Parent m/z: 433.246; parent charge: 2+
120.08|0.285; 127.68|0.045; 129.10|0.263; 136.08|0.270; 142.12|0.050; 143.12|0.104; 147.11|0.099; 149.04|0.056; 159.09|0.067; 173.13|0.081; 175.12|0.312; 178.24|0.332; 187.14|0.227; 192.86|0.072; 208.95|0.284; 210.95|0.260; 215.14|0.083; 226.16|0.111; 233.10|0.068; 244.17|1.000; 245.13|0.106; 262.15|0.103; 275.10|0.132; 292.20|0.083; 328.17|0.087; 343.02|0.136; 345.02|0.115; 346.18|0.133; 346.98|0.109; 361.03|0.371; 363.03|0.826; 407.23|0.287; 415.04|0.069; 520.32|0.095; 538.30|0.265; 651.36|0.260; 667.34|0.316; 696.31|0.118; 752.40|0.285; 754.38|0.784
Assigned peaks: 129.10: y1-H2O | 136.08: imm. Y | 147.11: y1 | 187.14: a2 | 215.14: b2 | 226.16: y2-H2O | 244.17: y2 | 328.17: b3-H2O | 346.18: b3 | 407.23: y3 | 520.32: y4 | 651.36: y5 | 752.40: y6
Matches: {"LTMLYPK": "very high, 99%"}
Mods: none | Intensity explained: 37% | Backbone bonds with an ion: 6 of 6 | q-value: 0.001 | Neutral mass: 864.477 Da | Residues the ladder does not order: none

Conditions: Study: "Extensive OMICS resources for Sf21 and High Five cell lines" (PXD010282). Organisms in this study: Spodoptera frugiperda and Trichoplusia ni. Sample details: strain: High Five; material: cells; extract: tryptic peptides, high pH reversed-phase prefractionated; method: MaxQuant Andromeda peak list, HCD FTMS. Proteins were subjected to digestion with trypsin. Fragment peaks have been charge-reduced to 1+ wherever their charge could be determined.